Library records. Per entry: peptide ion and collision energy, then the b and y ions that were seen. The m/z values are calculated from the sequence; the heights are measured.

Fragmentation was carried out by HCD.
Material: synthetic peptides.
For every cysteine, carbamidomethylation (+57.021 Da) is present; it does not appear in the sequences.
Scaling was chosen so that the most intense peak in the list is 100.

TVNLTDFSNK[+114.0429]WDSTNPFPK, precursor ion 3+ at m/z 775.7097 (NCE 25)
147.113 4 y1
201.123 39 b2
244.166 25 y2
315.166 32 b3
391.234 3 y3
428.250 10 b4
488.287 17 y4
529.298 3 b5
546.261 2 y9²⁺
602.330 9 y5
644.325 3 b6
667.330 6 y10²⁺
724.352 5 y11²⁺
767.868 10 y12²⁺
768.360 7 b12²⁺
790.409 21 y7
791.393 7 b7
841.402 13 y13²⁺
898.916 19 y14²⁺
905.436 34 y8
949.439 64 y15²⁺
1005.981 28 y16²⁺
1041.482 2 b17²⁺
1063.003 100 y17²⁺
1091.516 34 y9
1112.537 3 y18²⁺
1234.606 3 b10
1333.654 4 y10
1447.696 4 y11
1534.729 5 y12
1535.713 2 b12

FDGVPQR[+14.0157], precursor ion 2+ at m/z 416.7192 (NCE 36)
189.135 56 y1
263.103 56 b2
317.193 5 y2
320.124 42 b3
414.246 100 y3
513.314 4 y4
570.336 58 y5
685.363 25 y6

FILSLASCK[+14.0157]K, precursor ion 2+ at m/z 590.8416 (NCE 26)
261.160 78 b2
374.244 12 b3
404.223 14 y7²⁺
460.765 94 y8²⁺
461.276 25 b4
517.307 25 y9²⁺
536.286 20 y4
607.323 46 y5
720.407 21 y6
732.429 16 b7
807.439 68 y7
920.523 100 y8